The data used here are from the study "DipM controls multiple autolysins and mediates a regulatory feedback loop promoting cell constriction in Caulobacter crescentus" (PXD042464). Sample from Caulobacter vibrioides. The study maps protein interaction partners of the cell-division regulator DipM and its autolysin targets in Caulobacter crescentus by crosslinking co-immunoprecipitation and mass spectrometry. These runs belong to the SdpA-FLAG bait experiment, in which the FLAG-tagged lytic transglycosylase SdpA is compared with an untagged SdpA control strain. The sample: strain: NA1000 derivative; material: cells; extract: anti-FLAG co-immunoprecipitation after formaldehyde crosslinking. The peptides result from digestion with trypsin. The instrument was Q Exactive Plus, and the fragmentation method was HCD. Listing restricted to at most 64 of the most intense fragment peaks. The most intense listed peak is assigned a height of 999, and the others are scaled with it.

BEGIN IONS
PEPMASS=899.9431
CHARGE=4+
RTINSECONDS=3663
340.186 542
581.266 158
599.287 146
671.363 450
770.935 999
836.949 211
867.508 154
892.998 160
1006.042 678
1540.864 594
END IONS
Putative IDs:
- GAGDQGIMFGYASTETPELMPATLQYSHNILKR (0.60)
Measured neutral mass: 3595.743 Da
Fragment annotation:
340.186	internal PEL
581.266	b7-H2O
599.287	b7
770.935	y13++
867.508	y7
892.998	y15++
1006.042	y17++
1540.864	y13